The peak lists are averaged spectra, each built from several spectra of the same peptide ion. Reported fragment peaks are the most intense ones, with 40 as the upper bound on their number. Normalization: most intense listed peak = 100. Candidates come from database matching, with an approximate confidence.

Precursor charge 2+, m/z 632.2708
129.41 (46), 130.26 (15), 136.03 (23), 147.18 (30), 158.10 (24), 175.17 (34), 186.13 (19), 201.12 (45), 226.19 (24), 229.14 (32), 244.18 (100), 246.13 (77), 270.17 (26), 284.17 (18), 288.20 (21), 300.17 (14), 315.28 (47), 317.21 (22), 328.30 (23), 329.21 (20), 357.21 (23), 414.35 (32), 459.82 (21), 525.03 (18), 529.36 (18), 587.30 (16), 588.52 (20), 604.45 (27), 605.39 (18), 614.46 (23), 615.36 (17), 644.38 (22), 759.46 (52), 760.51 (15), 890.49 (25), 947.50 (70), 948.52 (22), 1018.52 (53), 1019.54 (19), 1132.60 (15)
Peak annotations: 147.18 [y1], 226.19 [y2-18], 229.14 [b2-17], 244.18 [y2], 246.13 [b2], 300.17 [b3-17], 315.28 [y3], 317.21 [b3], 357.21 [b4-17], 414.35 [y4], 529.36 [y5], 644.38 [y6], 759.46 [y7], 760.51 [y7 isotope], 890.49 [y8], 947.50 [y9], 948.52 [y9 isotope], 1018.52 [y10], 1019.54 [y10 isotope], 1132.60 [y11]
Likeliest peptide: MNAGMDDDVAPK
Match confidence: 99%
Modifications: none | Chemical formula: C50H82N14O20S2 | Theoretical neutral mass: 1262.5271 Da | Explained intensity: 60%

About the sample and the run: This one is from Zea mays. Frag. method: HCD. Fragment m/z values are accurate only to about 0.5.